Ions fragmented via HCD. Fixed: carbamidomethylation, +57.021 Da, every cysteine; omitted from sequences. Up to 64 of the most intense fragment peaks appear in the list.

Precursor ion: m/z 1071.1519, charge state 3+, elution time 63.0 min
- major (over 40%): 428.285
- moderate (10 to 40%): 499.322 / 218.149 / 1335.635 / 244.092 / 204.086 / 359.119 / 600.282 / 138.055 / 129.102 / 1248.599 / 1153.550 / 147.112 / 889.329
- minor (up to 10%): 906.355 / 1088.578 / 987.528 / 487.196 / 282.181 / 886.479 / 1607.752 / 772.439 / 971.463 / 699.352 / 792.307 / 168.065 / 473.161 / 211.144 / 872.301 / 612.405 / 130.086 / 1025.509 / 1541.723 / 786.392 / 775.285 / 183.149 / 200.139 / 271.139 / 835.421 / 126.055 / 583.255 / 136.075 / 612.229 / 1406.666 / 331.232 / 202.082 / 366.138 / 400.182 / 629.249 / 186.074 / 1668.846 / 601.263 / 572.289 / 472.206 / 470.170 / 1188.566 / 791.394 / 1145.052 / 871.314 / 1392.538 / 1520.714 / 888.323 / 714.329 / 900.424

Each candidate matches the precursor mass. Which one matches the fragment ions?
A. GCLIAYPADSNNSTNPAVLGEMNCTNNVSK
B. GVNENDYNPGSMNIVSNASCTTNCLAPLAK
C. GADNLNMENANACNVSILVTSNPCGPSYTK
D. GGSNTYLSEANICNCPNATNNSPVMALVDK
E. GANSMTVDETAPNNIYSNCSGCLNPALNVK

GVNENDYNPGSMNIVSNASCTTNCLAPLAK, choice B. Matched fragment ions of the b and y series: 1 for A, 22 for B, 3 for C, 2 for D and 1 for E.

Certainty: 99%
Fragment assignments: {"129.10": "a(2)", "130.09": "y(1)-NH3", "136.08": "Y immonium", "147.11": "y(1)", "183.15": "internal PL-CO", "200.14": "y(2)-H2O", "202.08": "internal SN", "211.14": "internal PL", "218.15": "y(2)", "244.09": "internal NE", "271.14": "b(3)", "282.18": "internal LAP", "331.23": "y(3)", "359.12": "internal END", "400.18": "b(4)", "428.29": "y(4)", "473.16": "internal NEND", "487.20": "internal PGSMN", "499.32": "y(5)", "600.28": "internal PGSMNI", "612.23": "b(6)-NH3", "612.41": "y(6)", "629.25": "b(6)", "772.44": "y(7)", "775.29": "b(7)-NH3", "792.31": "b(7)", "886.48": "y(8)", "889.33": "b(8)-NH3", "906.36": "b(8)", "987.53": "y(9)", "1088.58": "y(10)", "1153.55": "y(22)++", "1248.60": "y(11)", "1335.64": "y(12)", "1392.54": "b(13)", "1406.67": "y(13)", "1520.71": "y(14)", "1607.75": "y(15)"}